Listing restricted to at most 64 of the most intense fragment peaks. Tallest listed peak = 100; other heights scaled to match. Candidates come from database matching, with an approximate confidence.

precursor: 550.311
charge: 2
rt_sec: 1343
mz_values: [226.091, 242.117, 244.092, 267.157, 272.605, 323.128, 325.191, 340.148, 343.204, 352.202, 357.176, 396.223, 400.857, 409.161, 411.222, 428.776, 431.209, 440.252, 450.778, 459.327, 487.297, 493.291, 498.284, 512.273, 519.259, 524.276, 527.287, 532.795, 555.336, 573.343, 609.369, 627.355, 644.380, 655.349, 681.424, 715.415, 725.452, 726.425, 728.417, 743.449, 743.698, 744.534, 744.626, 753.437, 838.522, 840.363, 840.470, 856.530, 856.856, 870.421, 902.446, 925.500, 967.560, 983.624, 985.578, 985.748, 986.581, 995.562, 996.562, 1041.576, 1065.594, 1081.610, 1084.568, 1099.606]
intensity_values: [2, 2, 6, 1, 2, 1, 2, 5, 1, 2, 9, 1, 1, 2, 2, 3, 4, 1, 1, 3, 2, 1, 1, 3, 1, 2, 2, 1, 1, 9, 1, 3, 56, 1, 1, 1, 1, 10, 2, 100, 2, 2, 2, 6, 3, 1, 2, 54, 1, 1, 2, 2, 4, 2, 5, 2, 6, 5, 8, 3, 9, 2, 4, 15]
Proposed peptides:
#1 NEIVANVGKR | 0.99
Modifications: none
Calculated monoisotopic mass: 1098.6146 Da
Share of listed intensity explained: 68%
Protein: Leucine-rich repeat flightless-interacting protein 1 (LRRFIP1, Q32MZ4)
Protein positions: 306-315
Taxon: Homo sapiens
Neutral mass: 1098.607 Da
Order taken from the database: N6-K9
Peak labels:
b2 244.092
b3-NH3 340.148
y3-NH3 343.204
b3 357.176
y8++ 428.776
y9++ 493.291
b5 527.287
y5 573.343
y6-NH3 627.355
y6 644.380
y7-NH3 726.425
y7 743.449
y8 856.530
b9 925.500
y9-H2O 967.560
y9 985.578

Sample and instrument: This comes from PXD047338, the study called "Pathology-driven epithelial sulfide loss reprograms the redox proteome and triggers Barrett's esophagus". Species sampled: Homo sapiens. Sample details: material: esophageal biopsy. Enzyme: trypsin. Analysis was carried out on timsTOF Pro 2.